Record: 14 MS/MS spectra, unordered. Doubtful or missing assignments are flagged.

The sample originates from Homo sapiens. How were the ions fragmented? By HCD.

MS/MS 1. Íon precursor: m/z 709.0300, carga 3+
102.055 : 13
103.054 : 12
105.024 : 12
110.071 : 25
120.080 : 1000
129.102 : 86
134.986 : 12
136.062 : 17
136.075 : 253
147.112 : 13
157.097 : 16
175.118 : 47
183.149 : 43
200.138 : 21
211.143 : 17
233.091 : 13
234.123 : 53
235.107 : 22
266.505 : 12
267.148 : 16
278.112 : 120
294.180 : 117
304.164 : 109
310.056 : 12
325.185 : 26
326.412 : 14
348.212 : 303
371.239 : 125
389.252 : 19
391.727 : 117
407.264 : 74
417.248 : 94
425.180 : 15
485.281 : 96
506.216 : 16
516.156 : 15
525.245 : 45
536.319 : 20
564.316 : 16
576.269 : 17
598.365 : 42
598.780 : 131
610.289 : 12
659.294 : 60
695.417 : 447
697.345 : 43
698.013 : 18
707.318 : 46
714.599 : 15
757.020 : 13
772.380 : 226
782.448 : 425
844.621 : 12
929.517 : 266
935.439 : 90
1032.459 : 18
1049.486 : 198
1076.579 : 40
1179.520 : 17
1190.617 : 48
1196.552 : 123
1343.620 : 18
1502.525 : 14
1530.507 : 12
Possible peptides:
1. KATENDIYNFFSPLNPVR (prob. 90%)
Calculated mass: 2124.0640 Da | Precursor mass error: +2.0 ppm | Bond coverage: 12 of 17
Fragment ions: Imm-E 102.055 | Imm-F 120.080 | Imm-Y 136.075 | y1 175.118 | int PL-CO 183.149 | b2 200.138 | int PL 211.143 | int FS 235.107 | int YN 278.112 | int PLN 325.185 | y6 2+ 348.212 | y3 371.239 | y7 2+ 391.727 | int YNF 425.180 | y4 485.281 | b9 2+ 525.245 | y5 598.365 | b10 2+ 598.780 | b6 659.294 | y6 695.417 | b12-NH3 2+ 707.318 | b7 772.380 | y7 782.448 | y8 929.517 | b8 935.439 | b9-NH3 1032.459 | b9 1049.486 | y9 1076.579 | b10-NH3 1179.520 | y10 1190.617 | b10 1196.552 | b11 1343.620

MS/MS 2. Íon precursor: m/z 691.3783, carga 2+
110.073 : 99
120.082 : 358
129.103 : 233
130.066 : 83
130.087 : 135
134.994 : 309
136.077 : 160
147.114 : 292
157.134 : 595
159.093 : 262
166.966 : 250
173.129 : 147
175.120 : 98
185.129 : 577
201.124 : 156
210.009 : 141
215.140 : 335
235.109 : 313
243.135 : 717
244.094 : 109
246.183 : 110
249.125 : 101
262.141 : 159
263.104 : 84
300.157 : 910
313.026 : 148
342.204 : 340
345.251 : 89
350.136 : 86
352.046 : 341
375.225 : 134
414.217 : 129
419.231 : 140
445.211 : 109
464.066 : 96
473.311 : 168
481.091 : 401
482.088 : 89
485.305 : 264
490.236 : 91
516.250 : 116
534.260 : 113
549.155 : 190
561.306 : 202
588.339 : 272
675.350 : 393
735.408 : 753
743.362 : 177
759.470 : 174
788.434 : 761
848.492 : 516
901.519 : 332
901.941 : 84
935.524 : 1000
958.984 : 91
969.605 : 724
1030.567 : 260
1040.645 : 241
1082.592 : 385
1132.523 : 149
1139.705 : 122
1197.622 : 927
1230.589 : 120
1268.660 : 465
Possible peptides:
1. IADFSLFDQVVK (prob. 99%)
Calculated mass: 1380.7289 Da | Precursor mass error: +9.5 ppm | Bond coverage: 11 of 11
Fragment ions: Imm-F 120.082 | y1-H2O 129.103 | y1-NH3 130.087 | y1 147.114 | a2 157.134 | int SL-CO 173.129 | b2 185.129 | int SL 201.124 | int FS 235.109 | int DQ 244.094 | y2 246.183 | int DF 263.104 | b3 300.157 | y3 345.251 | int DFS 350.136 | y4 473.311 | int FDQV 490.236 | b5-H2O 516.250 | b5 534.260 | y5 588.339 | y6 735.408 | y7 848.492 | y8 935.524 | y9 1082.592 | y10 1197.622 | y11 1268.660
Probably co-isolated: LEVAPISDIIAIK, charge 2, m/z 691.42; its peaks: b2 243.135 | b3 342.204 | y7 759.470 | y9 969.605 | y10 1040.645 | y11 1139.705

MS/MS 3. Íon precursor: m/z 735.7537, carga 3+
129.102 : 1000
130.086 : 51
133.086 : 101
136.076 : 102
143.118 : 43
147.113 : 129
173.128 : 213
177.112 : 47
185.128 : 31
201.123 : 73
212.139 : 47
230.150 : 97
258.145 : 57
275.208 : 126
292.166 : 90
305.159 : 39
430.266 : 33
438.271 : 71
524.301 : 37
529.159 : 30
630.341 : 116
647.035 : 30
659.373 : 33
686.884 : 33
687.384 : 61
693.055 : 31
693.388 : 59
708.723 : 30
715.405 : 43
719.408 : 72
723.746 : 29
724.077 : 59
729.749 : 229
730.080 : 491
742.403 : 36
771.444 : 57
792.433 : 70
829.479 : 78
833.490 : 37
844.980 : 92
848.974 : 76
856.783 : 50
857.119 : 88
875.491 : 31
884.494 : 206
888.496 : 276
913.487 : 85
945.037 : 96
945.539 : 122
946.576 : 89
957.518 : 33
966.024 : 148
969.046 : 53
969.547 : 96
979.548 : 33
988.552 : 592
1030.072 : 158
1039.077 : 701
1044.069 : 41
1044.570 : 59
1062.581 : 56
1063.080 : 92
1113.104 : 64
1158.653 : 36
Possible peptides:
1. KTSLSFLNRPDLPNLAYKK (prob. 99%)
Calculated mass: 2204.2317 Da | Precursor mass error: +3.4 ppm | Bond coverage: 14 of 18
Fragment ions: y1-H2O 129.102 | y1-NH3 130.086 | Imm-Y 136.076 | y1 147.113 | int SL-CO 173.128 | int LA 185.128 | int SL 201.123 | b2-H2O 212.139 | b2 230.150 | y2 275.208 | int YK 292.166 | b4 430.266 | y3 438.271 | b9 2+ 524.301 | b11 2+ 630.341 | y17 3+ 659.373 | b12 2+ 686.884 | int PNLAYK 687.384 | y18 3+ 693.055 | y18 3+ isotope 693.388 | y6-NH3 719.408 | precursor-H2O 3+ 729.749 | precursor-NH3 3+ 730.080 | y13 2+ 771.444 | b14 2+ 792.433 | y7 833.490 | y14 2+ 844.980 | b15 2+ 848.974 | b16-H2O 2+ 875.491 | b16 2+ 884.494 | y15 2+ 888.496 | y16 2+ 945.037 | y16 2+ isotope 945.539 | y8 946.576 | b17-NH3 2+ 957.518 | b17 2+ 966.024 | y17-H2O 2+ 979.548 | y17 2+ 988.552 | b18 2+ 1030.072 | y18 2+ 1039.077 | y9-NH3 1044.570 | y10 1158.653

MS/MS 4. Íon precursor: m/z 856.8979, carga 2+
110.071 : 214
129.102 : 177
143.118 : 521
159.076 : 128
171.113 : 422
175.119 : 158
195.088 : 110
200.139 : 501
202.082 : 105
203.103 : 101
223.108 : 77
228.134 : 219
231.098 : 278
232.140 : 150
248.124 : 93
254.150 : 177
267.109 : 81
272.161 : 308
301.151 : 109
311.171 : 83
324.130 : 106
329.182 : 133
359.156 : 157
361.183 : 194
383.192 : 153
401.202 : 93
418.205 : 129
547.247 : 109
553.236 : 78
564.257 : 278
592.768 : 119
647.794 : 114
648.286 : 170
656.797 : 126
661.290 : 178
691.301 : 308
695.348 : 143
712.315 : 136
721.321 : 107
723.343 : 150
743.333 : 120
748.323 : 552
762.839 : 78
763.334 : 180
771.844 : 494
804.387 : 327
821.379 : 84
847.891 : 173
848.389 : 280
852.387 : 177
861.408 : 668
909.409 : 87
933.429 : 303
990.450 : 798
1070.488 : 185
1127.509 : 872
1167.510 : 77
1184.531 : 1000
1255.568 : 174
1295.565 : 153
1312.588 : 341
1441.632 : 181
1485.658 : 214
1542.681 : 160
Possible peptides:
1. AVTEQGHELSNEERN (prob. 99%)
Calculated mass: 1711.7762 Da | Precursor mass error: +3.0 ppm | Bond coverage: 12 of 14
Fragment ions: Imm-H 110.071 | a2 143.118 | b2 171.113 | int GH 195.088 | int SN 202.082 | int TE-CO 203.103 | int TE 231.098 | b3-H2O 254.150 | int HE 267.109 | b3 272.161 | int GHE 324.130 | int TEQ 359.156 | b4-H2O 383.192 | b4 401.202 | y3 418.205 | y4 547.247 | y9 2+ 564.257 | y10 2+ 592.768 | y11-H2O 2+ 647.794 | y11 2+ 656.797 | y5 661.290 | a7 695.348 | y12-H2O 2+ 712.315 | y12 2+ 721.321 | b7 723.343 | y6 748.323 | y13-H2O 2+ 762.839 | y13-NH3 2+ 763.334 | y13 2+ 771.844 | y14 2+ 821.379 | precursor-H2O 2+ 847.891 | precursor-NH3 2+ 848.389 | b8 852.387 | y7 861.408 | y8 990.450 | y9 1127.509 | y10-NH3 1167.510 | y10 1184.531 | y11 1312.588 | y12 1441.632 | y13 1542.681

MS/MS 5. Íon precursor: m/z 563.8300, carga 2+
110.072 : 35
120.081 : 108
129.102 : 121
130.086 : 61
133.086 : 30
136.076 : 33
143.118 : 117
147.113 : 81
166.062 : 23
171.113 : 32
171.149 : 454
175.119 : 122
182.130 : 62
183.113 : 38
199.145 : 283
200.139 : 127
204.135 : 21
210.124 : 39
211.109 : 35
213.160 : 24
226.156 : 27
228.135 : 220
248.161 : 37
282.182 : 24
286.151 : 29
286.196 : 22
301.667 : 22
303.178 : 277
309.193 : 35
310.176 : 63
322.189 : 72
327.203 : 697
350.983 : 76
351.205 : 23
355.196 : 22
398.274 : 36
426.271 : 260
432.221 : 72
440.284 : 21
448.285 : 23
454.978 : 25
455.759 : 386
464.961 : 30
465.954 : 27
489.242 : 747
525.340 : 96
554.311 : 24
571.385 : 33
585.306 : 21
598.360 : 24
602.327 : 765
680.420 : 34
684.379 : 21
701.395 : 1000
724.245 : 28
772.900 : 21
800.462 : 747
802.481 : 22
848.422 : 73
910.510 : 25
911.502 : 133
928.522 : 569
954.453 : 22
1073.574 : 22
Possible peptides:
1. VVQVVIGEQR (prob. 90%)
Calculated mass: 1125.6506 Da | Precursor mass error: -4.6 ppm | Bond coverage: 8 of 9
Fragment ions: int IG-CO 143.118 | int IG 171.113 | a2 171.149 | y1 175.119 | b2 199.145 | int VQ-CO 200.139 | int VI 213.160 | int VQ 228.135 | y2-NH3 286.151 | y5 2+ 301.667 | y2 303.178 | b3-H2O 309.193 | b3-NH3 310.176 | b3 327.203 | y6 2+ 351.205 | a4 398.274 | b4 426.271 | y3 432.221 | int QVVI 440.284 | y8-H2O 2+ 455.759 | y4 489.242 | b5 525.340 | y5-NH3 585.306 | y5 602.327 | y6 701.395 | y7 800.462 | y8-H2O 910.510 | y8-NH3 911.502 | y8 928.522

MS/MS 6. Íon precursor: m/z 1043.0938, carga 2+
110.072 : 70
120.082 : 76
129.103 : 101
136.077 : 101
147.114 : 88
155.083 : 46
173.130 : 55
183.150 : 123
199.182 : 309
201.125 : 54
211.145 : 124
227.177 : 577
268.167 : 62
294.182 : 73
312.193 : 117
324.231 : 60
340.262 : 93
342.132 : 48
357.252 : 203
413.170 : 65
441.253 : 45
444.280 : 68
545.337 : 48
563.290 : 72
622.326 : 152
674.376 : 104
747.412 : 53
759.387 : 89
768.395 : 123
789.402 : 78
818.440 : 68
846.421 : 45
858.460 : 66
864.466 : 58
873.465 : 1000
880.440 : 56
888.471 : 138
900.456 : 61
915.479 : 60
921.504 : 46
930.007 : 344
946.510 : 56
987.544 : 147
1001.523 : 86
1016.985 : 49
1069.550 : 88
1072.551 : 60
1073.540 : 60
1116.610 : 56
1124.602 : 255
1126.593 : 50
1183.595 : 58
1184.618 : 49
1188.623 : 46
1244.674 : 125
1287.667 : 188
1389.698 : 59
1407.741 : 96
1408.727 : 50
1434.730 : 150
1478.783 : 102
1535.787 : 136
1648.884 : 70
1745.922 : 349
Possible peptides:
1. LILPLTFYHVVDETSPLK (prob. 99%)
Calculated mass: 2084.1558 Da | Precursor mass error: +8.3 ppm | Bond coverage: 14 of 17
Fragment ions: Imm-H 110.072 | Imm-F 120.082 | y1-H2O 129.103 | Imm-Y 136.077 | y1 147.114 | int LP-CO 183.150 | a2 199.182 | int LP 211.145 | b2 227.177 | int PLT-H2O 294.182 | int PLT 312.193 | int ILP 324.231 | b3 340.262 | y3 357.252 | y4 444.280 | y5 545.337 | int PLTFY 622.326 | y6 674.376 | y13-H2O 2+ 759.387 | y13 2+ 768.395 | y7 789.402 | y15-H2O 2+ 864.466 | y15 2+ 873.465 | y8 888.471 | y16 2+ 930.007 | y9 987.544 | y10 1124.602 | y11 1287.667 | y12 1434.730 | y13 1535.787 | y15 1745.922

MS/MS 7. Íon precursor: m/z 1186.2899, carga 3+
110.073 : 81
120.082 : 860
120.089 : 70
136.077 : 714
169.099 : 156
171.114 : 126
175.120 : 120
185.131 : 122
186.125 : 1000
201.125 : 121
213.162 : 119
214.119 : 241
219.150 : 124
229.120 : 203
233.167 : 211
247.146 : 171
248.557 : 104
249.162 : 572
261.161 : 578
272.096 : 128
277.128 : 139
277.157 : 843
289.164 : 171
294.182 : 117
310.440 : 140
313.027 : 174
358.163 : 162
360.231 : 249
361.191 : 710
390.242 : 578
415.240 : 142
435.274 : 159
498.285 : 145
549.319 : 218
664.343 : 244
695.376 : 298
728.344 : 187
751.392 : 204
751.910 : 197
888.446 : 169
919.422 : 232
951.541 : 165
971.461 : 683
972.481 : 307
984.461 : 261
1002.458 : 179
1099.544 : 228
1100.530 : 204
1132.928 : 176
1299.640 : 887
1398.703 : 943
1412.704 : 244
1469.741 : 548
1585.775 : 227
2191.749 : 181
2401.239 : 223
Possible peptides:
1. STGKLNLSQVRFLVLDEADGLLSQGYSDFINR as its M+1 isotope (prob. 60%)
2. STGKLN(deam)LSQVRFLVLDEADGLLSQGYSDFINR (prob. 15%)
3. STGKLNLSQ(deam)VRFLVLDEADGLLSQGYSDFINR (prob. 15%)
Fragment ions, taking the likeliest candidate: Imm-F 120.082 | Imm-Y 136.077 | y1 175.120 | y2 289.164 | int LDE 358.163 | int FLV 360.231 | y4 549.319 | y5 664.343 | y8 971.461 | y11 1299.640 | y13 1469.741

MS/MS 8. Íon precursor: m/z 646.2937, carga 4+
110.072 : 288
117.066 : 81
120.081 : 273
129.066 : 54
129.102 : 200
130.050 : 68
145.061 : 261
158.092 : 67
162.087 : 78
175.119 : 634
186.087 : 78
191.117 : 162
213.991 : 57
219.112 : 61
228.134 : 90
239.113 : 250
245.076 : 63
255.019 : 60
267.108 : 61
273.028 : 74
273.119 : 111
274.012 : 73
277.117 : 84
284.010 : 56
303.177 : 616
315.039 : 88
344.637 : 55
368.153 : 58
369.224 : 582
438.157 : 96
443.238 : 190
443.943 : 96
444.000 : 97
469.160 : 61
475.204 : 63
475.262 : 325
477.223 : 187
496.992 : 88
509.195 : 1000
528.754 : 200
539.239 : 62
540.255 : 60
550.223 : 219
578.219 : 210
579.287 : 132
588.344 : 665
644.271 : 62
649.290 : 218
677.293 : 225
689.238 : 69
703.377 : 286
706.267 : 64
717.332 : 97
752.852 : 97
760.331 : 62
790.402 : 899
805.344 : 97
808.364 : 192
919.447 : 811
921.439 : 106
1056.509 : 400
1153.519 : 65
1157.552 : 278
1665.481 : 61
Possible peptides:
1. DM(ox)RSGQC(cam)VQAFETHESDINSVR (prob. 90%)
Calculated mass: 2581.1285 Da | Precursor mass error: +6.6 ppm | Bond coverage: 10 of 21
Fragment ions: Imm-H 110.072 | int SG-CO 117.066 | Imm-F 120.081 | int SG 145.061 | y1-NH3 158.092 | y1 175.119 | int GQ 186.087 | int AF-CO 191.117 | int AF 219.112 | int VQ 228.134 | int TH 239.113 | int HE 267.108 | int SGQ 273.119 | int FE 277.117 | int ETH 368.153 | y4 475.262 | y9 2+ 528.754 | y10 2+ 579.287 | y5 588.344 | y6 703.377 | y12 2+ 717.332 | y13 2+ 752.852 | y7 790.402 | y14-NH3 2+ 808.364 | y8 919.447 | y9 1056.509 | y10 1157.552

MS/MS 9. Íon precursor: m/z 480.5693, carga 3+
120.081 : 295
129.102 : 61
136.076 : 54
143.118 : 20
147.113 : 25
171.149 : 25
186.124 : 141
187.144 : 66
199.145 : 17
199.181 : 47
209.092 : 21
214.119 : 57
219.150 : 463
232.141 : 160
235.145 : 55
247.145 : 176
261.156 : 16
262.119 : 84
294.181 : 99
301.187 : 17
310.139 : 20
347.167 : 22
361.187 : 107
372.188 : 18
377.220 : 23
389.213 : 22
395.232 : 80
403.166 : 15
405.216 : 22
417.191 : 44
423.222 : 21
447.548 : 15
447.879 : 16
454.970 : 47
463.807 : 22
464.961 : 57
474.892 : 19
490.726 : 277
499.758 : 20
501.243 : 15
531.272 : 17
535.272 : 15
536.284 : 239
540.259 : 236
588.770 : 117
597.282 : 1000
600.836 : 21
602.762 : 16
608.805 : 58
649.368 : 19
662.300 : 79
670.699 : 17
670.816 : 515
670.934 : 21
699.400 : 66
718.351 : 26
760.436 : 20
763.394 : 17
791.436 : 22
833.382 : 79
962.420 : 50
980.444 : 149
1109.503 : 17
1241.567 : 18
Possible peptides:
1. VFNVFDENKDGR (prob. 99%)
Calculated mass: 1438.6841 Da | Precursor mass error: +1.4 ppm | Bond coverage: 8 of 11
Fragment ions: Imm-F 120.081 | int NV-CO 186.124 | int NV 214.119 | a2 219.150 | y2 232.141 | b2 247.145 | int FN 262.119 | y3 347.167 | b3 361.187 | int ENK 372.188 | y7 2+ 417.191 | y11 3+ 447.548 | y11 3+ isotope 447.879 | precursor-NH3 3+ 474.892 | y8 2+ 490.726 | y9 2+ 540.259 | y10-NH3 2+ 588.770 | y10 2+ 597.282 | y11-NH3 2+ 662.300 | y11 2+ 670.816 | y6 718.351 | y7 833.382 | y8 980.444

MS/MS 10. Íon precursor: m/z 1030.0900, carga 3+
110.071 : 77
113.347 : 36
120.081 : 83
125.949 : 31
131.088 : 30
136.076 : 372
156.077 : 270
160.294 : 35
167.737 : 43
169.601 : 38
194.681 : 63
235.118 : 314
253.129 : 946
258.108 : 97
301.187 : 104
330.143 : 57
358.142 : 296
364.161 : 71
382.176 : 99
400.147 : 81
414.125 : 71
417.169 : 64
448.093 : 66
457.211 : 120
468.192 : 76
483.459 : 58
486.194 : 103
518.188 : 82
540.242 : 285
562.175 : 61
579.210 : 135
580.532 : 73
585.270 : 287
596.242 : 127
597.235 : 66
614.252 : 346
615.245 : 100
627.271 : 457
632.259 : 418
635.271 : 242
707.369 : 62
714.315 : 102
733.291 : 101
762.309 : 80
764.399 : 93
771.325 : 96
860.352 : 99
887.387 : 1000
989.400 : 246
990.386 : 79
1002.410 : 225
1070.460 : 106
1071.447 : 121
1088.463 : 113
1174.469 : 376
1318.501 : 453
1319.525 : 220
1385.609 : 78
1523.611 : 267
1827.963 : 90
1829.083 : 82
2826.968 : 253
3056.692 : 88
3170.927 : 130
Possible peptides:
1. QGSGSSQPMEVQEGYGFGSGDDPYSSAEPH as its M+1 isotope (prob. 90%)
Calculated mass: 3086.2472 Da | Bond coverage: 16 of 29
Fragment ions: Imm-H 110.071 | Imm-F 120.081 | Imm-Y 136.076 | y1 156.077 | y2-H2O 235.118 | y2 253.129 | int QE 258.108 | b4 330.143 | int PME 358.142 | y3-H2O 364.161 | y3 382.176 | b5-NH3 400.147 | b5 417.169 | int PMEV 457.211 | b6-H2O 486.194 | y5 540.242 | int PMEVQ 585.270 | b7-H2O 614.252 | b7-NH3 615.245 | y6 627.271 | b7 632.259 | int PMEVQE 714.315 | y14 2+ 733.291 | b9 860.352 | y8 887.387 | b10 989.400 | y9 1002.410 | b11-H2O 1070.460 | b11-NH3 1071.447 | b11 1088.463 | y11 1174.469 | y13 1318.501

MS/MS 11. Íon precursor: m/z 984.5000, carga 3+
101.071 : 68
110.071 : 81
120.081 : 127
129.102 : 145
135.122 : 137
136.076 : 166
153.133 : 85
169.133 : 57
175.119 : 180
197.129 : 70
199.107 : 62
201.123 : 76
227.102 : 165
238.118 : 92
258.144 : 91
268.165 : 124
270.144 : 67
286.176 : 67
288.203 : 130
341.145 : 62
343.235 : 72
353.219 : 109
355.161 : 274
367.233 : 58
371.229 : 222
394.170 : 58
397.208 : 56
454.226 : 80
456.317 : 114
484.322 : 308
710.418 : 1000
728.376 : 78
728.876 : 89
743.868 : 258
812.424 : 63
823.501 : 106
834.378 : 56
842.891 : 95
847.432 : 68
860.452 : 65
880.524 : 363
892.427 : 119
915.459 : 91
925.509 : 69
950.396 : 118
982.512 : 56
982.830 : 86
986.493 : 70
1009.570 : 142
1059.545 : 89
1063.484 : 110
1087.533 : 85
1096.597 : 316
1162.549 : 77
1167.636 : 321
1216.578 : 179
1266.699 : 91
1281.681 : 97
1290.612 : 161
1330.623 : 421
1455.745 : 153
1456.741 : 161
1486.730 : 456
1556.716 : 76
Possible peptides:
1. SSLAEEAARATENPEQVASEGLPEPVLR as its M+1 isotope (prob. 90%)
Calculated mass: 2949.4680 Da | Bond coverage: 16 of 27
Fragment ions: Imm-Q 101.071 | int PV-CO 169.133 | y1 175.119 | int PV 197.129 | int PE-CO 199.107 | int SL 201.123 | int PE 227.102 | int VAS 258.144 | int GLP 268.165 | b3-H2O 270.144 | y2 288.203 | int ENP 341.145 | int PEQ 355.161 | int EGLP 397.208 | int PEQV 454.226 | y4 484.322 | y6 710.418 | y7 823.501 | b16-NH3 2+ 834.378 | b16 2+ 842.891 | y8 880.524 | b17 2+ 892.427 | b9 915.459 | b10 986.493 | y9 1009.570 | a11 1059.545 | b11 1087.533 | y10 1096.597 | y11 1167.636 | b12 1216.578 | y12 1266.699 | b13 1330.623 | b15 1556.716

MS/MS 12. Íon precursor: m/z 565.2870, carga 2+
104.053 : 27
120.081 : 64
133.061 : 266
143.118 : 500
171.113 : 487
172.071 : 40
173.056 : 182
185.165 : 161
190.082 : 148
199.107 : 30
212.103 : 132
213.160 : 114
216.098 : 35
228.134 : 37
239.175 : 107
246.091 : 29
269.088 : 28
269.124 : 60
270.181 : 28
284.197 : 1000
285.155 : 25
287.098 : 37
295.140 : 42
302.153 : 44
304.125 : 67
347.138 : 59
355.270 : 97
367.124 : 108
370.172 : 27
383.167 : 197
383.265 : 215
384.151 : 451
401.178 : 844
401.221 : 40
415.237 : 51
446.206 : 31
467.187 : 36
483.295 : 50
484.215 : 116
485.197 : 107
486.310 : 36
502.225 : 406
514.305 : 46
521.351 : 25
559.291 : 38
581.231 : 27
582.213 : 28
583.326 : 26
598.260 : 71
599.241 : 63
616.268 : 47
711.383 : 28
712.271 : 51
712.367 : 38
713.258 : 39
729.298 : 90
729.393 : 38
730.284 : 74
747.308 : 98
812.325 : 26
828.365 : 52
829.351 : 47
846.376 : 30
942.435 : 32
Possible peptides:
1. GILVMNTPNGN (prob. 99%)
Calculated mass: 1128.5597 Da | Precursor mass error: -0.3 ppm | Bond coverage: 9 of 10
Fragment ions: Imm-M 104.053 | y1 133.061 | a2 143.118 | b2 171.113 | y2-H2O 172.071 | y2-NH3 173.056 | int LV-CO 185.165 | y2 190.082 | int TP 199.107 | int PN 212.103 | int LV 213.160 | int NT 216.098 | int MN 246.091 | int PNG 269.124 | b3 284.197 | y3-NH3 287.098 | y3 304.125 | int MNT 347.138 | a4 355.270 | int TPNG 370.172 | y4-H2O 383.167 | b4 383.265 | y4-NH3 384.151 | y4 401.178 | int VMNT 446.206 | y5-H2O 484.215 | y5-NH3 485.197 | a5 486.310 | y5 502.225 | b5 514.305 | y6-H2O 598.260 | y6-NH3 599.241 | y6 616.268 | b7-H2O 711.383 | b7-NH3 712.367 | y7-H2O 729.298 | b7 729.393 | y7-NH3 730.284 | y7 747.308 | y8-H2O 828.365 | y8-NH3 829.351 | y8 846.376 | y9-NH3 942.435

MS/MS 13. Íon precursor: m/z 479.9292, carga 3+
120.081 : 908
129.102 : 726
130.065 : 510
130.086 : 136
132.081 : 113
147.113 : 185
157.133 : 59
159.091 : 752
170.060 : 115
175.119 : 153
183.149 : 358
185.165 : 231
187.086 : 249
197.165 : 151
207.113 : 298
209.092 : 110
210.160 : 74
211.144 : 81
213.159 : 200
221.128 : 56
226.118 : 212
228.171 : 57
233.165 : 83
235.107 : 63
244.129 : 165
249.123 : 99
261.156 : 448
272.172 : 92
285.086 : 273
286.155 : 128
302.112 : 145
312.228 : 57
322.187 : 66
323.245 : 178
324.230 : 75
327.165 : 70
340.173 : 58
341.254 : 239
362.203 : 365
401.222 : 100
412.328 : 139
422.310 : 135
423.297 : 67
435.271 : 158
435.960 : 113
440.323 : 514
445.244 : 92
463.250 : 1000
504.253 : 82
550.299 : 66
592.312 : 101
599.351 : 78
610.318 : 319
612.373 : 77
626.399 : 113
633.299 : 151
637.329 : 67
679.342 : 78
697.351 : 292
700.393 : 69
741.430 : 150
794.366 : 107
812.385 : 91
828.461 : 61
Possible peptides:
1. KVIVWDSFTTNK (prob. 99%)
Calculated mass: 1436.7664 Da | Precursor mass error: -0.4 ppm | Bond coverage: 10 of 11
Fragment ions: Imm-F 120.081 | y1-H2O 129.102 | y1-NH3 130.086 | y1 147.113 | Imm-W 159.091 | int VI-CO 185.165 | int SF-CO 207.113 | b2-H2O 210.160 | b2-NH3 211.144 | int VI 213.159 | int FT-CO 221.128 | b2 228.171 | int SF 235.107 | y2-NH3 244.129 | int FT 249.123 | y2 261.156 | int VW 286.155 | int WD 302.112 | int VIV 312.228 | b3-H2O 323.245 | b3-NH3 324.230 | y6-H2O 2+ 340.173 | b3 341.254 | y3 362.203 | a4 412.328 | b4-H2O 422.310 | b4-NH3 423.297 | b4 440.323 | y4-H2O 445.244 | y4 463.250 | y5-H2O 592.312 | y5 610.318 | b5 626.399 | b11-H2O 2+ 637.329 | y6-H2O 679.342 | y6 697.351 | b6 741.430 | y7-H2O 794.366 | y7 812.385 | b7 828.461

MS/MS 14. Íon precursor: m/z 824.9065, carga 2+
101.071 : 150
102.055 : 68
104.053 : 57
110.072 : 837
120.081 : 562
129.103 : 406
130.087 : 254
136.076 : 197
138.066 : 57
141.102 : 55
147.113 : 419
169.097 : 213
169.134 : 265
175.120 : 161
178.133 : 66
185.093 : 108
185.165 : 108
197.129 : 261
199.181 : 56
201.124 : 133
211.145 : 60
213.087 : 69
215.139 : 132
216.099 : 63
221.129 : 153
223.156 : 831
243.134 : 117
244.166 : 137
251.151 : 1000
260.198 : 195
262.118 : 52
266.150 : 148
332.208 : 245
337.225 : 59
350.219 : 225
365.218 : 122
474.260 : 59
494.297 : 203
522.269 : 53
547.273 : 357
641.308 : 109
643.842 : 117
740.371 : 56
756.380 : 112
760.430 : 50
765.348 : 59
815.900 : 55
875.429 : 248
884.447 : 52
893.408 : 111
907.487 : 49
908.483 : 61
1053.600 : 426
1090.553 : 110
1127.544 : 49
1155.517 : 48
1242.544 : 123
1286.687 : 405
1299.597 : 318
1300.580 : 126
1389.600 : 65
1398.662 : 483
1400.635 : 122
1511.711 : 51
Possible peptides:
1. HLVGDQDQFDSFLK (prob. 99%)
Calculated mass: 1647.7893 Da | Precursor mass error: +5.6 ppm | Bond coverage: 10 of 13
Fragment ions: Imm-Q 101.071 | Imm-H 110.072 | Imm-F 120.081 | y1-H2O 129.103 | y1-NH3 130.087 | y1 147.113 | a2 223.156 | b2 251.151 | y2 260.198 | b3-H2O 332.208 | b3 350.219 | y4 494.297 | b5 522.269 | y6 756.380 | b7 765.348 | precursor-H2O 2+ 815.900 | y7 884.447 | b8 893.408 | y9 1127.544 | b10 1155.517 | b11 1242.544 | y11 1299.597 | b12 1389.600 | y12 1398.662 | y13 1511.711